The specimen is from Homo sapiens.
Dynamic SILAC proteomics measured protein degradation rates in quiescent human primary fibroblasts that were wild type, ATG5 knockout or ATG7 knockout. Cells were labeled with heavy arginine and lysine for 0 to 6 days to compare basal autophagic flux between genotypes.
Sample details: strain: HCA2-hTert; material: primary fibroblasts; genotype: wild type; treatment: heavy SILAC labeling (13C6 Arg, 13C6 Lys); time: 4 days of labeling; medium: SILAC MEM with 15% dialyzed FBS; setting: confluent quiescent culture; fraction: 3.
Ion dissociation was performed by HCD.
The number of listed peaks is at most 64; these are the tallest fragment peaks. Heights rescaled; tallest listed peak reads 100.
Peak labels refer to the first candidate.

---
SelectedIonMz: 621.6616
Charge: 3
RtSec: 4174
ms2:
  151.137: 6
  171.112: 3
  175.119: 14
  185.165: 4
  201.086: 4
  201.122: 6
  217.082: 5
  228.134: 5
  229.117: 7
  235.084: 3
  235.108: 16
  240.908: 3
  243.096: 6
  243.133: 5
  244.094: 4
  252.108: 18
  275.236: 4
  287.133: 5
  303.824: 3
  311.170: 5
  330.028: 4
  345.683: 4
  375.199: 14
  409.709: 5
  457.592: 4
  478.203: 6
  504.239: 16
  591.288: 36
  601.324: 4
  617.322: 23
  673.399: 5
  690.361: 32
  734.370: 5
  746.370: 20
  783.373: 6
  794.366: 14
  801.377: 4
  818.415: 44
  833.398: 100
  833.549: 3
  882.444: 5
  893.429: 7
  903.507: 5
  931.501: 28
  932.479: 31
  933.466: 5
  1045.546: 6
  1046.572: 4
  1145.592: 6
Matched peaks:
mz,ion
175.119,y1 +R
375.199,y3 +AE
504.239,y4 +E
617.322,y5 +L
746.370,y6 +E
833.398,y7 +S
932.479,y8 +V
1045.546,y9 +L
252.108,b2 +NH
478.203,b4 +PE
591.288,b5 +I
690.361,b6 +V
345.683,b6^2+
818.415,b7 +Q
409.709,b7^2+
931.501,b8 +L
287.133,y2-17
235.084,b2-17
801.377,b7-17
903.507,a8
201.086,EA internal
217.082,SE internal
228.134,VQ internal
243.133,EI internal
Peptide candidates:
1. NHPEIVQLVSELEAER: 0.99
Monoisotopic mass: 1861.9534 Da
Bond coverage: 12 of 15
Protein match: 5'-deoxynucleotidase HDDC2 (HDDC2, Q7Z4H3)
Stretches of unproven order: N1-H2, P3-E4, A14-E15